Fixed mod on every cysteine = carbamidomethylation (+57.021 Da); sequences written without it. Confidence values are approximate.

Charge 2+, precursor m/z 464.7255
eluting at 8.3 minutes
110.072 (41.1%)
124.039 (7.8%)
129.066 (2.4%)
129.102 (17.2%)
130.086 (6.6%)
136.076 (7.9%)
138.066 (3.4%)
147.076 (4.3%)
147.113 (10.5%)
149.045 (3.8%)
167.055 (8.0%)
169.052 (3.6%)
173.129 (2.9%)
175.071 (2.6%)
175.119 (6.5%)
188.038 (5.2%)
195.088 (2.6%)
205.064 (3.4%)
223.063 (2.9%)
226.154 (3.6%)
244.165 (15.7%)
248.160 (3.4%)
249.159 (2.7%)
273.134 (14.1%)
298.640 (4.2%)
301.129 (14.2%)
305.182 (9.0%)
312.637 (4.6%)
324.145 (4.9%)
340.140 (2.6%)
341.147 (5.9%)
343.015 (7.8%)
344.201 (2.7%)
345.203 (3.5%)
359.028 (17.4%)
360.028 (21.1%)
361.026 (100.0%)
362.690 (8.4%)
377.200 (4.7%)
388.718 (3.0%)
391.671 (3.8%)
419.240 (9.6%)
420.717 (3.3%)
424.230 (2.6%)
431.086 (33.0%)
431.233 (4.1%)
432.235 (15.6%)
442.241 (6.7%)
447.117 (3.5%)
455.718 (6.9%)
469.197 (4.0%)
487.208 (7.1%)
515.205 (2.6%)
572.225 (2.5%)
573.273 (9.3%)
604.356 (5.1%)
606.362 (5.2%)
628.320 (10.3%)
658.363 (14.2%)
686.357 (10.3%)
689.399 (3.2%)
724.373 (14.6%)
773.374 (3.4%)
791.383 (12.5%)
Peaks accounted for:
147.113  y1 +K
248.160  y2 +T
305.182  y3 +G
442.241  y4 +H
628.320  y5 +W
791.383  y6 +Y
301.129  b2 +HY
487.208  b3 +W
312.637  b4²⁺ +H
341.147  b5²⁺ +G
391.671  b6²⁺ +T
129.102  y1-H2O
130.086  y1-NH3
424.230  y4-H2O
773.374  y6-H2O
469.197  b3-H2O
273.134  a2
455.718  precursor-H2O²⁺
110.072  imm H
136.076  imm Y
Putative peptide: HYWHGTK
Confidence: confident
Formula: C44H57N13O10
Theoretical neutral mass: 927.4351 Da
Mass error: +1.4 ppm
Bond coverage: 6 of 6
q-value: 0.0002
Protein match: Mitochondrial proton/calcium exchanger protein (A0A0F7SFT0)
Position in protein: 127-133
Species: Phaffia rhodozyma
Measured neutral mass: 927.436 Da
Residues whose order the peaks leave open: none

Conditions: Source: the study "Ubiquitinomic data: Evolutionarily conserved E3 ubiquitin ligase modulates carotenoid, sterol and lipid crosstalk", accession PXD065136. Species of origin: Phaffia rhodozyma. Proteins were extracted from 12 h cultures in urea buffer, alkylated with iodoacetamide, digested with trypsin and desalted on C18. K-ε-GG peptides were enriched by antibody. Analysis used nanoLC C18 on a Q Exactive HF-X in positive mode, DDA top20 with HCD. The sample: strain: CBS 6938; material: cells; time: 12 h culture; extract: K-ε-GG ubiquitin remnant peptide enrichment. The protease here was trypsin. Mass spectrometer: Q Exactive HF-X. Fragmentation method: HCD.